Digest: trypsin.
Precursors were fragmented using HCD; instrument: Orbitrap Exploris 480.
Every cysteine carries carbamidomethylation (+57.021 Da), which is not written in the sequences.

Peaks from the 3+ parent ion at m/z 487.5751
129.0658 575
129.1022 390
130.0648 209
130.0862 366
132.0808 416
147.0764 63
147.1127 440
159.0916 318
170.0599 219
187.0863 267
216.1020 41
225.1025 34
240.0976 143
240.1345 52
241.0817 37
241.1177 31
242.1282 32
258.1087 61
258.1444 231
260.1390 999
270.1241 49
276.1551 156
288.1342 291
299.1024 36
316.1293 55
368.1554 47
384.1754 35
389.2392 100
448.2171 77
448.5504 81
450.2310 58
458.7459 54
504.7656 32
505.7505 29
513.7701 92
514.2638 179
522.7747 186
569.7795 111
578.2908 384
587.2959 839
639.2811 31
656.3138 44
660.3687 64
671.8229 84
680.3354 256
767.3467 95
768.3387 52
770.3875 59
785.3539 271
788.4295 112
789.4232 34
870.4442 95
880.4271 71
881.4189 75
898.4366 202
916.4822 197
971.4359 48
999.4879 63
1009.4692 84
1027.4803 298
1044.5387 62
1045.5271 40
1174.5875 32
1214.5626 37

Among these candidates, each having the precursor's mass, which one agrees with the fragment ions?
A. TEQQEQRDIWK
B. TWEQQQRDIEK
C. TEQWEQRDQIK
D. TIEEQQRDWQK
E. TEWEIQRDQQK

B (TWEQQQRDIEK). Matched ions (b and y): 2 for A, 12 for B, 4 for C, 2 for D and 4 for E.

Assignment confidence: 99%
Fragment matches:
  129.1022 y1-H2O
  130.0862 y1-NH3
  147.1127 y1
  159.0916 immonium W
  240.0976 internal-EQ-H2O
  258.1087 internal-EQ
  258.1444 y2-H2O
  260.1390 a2
  270.1241 b2-H2O
  276.1551 y2
  288.1342 b2
  316.1293 internal-WE
  389.2392 y3
  450.2310 y7-NH3++
  458.7459 y7++
  513.7701 y8-H2O++
  514.2638 y8-NH3++
  522.7747 y8++
  578.2908 y9-H2O++
  587.2959 y9++
  660.3687 y5
  671.8229 y10-NH3++
  680.3354 y10++
  788.4295 y6
  916.4822 y7
  1044.5387 y8